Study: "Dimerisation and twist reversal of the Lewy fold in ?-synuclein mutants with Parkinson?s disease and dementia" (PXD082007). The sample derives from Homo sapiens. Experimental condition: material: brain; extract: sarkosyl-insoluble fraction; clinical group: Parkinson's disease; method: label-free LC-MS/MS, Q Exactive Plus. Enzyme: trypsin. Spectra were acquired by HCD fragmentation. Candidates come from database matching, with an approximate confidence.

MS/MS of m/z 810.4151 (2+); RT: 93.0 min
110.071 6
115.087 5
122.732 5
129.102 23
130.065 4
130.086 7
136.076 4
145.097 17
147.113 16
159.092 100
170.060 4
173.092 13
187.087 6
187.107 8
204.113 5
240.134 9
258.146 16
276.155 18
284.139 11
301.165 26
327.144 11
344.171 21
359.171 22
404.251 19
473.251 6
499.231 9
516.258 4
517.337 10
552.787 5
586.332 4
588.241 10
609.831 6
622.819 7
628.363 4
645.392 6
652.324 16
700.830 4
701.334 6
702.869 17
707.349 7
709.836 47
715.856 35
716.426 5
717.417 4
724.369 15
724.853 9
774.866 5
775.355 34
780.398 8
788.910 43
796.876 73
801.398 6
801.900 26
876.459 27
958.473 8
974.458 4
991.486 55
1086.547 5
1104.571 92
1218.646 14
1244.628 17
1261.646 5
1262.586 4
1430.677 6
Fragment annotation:
- 147.113: y_1
- 276.155: y_2
- 404.251: y_3
- 517.337: y_4
- 645.392: y_5
- 716.426: y_6
- 876.459: y_7
- 991.486: y_8
- 1104.571: y_9
- 552.787: y_9^2
- 1261.646: y_10
- 724.369: y_11^2
- 173.092: b_2
- 359.171: b_3
- 516.258: b_4
- 129.102: y_1-18
- 130.086: y_1-17
- 258.146: y_2-18
- 628.363: y_5-17
- 974.458: y_8-17
- 1244.628: y_10-17
- 622.819: y_10-17^2
- 715.856: y_11-17^2
- 499.231: b_4-17
- 145.097: a_2
- 801.900: parent-17^2
- 344.171: WR[Deamidated] internal
- 159.092: immonium W
Peptide call: TAWR[Deamidated]LDC[Carbamidomethyl]AQLKEK
Match probability: 0.90
Modified residues: citrullination on R4 and carbamidomethylation on C7 | Monoisotopic mass: 1618.8137 Da | Bond coverage: 11 of 12 | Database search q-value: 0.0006 | Organism: Homo sapiens